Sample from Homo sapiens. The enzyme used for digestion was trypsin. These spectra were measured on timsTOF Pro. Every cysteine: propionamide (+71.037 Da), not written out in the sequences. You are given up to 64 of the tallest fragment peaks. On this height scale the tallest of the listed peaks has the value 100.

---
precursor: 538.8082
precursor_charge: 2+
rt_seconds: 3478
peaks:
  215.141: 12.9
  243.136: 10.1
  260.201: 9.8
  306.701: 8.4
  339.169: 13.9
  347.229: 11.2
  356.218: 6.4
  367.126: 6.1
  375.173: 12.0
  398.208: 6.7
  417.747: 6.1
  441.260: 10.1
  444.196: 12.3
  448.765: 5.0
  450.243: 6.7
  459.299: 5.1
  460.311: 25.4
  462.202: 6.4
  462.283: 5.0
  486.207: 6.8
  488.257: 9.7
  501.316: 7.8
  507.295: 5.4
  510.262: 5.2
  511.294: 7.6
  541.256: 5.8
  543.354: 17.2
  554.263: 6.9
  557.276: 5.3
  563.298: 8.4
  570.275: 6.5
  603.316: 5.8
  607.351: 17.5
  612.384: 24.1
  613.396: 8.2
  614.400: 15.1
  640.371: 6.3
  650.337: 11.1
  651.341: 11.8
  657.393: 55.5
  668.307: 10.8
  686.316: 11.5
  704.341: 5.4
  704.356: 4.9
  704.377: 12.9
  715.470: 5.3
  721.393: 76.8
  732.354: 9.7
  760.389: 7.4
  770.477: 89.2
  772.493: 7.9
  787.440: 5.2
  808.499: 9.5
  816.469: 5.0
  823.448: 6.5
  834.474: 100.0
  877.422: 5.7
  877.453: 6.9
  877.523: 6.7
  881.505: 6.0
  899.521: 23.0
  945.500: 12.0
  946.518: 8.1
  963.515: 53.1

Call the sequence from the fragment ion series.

Given a precursor m/z of 538.8082 and a charge of 2+, the neutral mass equals 1075.602 Da.

y ions in order from the C-terminus, measured from water plus a proton (19.018):
y2 260.201: +241.183 = a gap that may be K + L/I (this step gives no order)
y3 347.229: +87.028 = S
y4 460.311: +113.082 = L/I
y5 607.351: +147.040 = M(+15.99)
y6 721.393: +114.042 = N
y7 834.474: +113.081 = L/I
y8 963.515: +129.041 = E
Step from the final y ion to the whole peptide (MH+): 113.09 = L/I

The b series is read from the N-terminus and starts from a proton (1.007):
b2 243.136: +242.129 = a gap that may be E + L/I, or K + N (this step gives no order)
b3 356.218: +113.082 = L/I

So far the sequence reads LELNM[+15.9949]LS<241.183>, with masses in place of the unread parts. I and L are not distinguished.

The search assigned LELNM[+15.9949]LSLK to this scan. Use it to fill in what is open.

LK weighs 241.179, for the gap of 241.183.
The peptide's calculated mass is 1075.595 Da.

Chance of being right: 99%
Explained peaks: 215.14: a2, 243.14: b2, 260.20: y2, 347.23: y3, 356.22: b3, 375.17: internal LNM[+15.9949], 417.75: y7++, 460.31: y4, 462.20: internal NM[+15.9949]LS, 488.26: internal LNM[+15.9949]L, 543.35: y5-CH4SO, 607.35: y5, 657.39: y6-CH4SO, 704.36: y6-NH3, 721.39: y6, 770.48: y7-CH4SO, 816.47: y7-H2O, 834.47: y7, 899.52: y8-CH4SO, 945.50: y8-H2O, 963.52: y8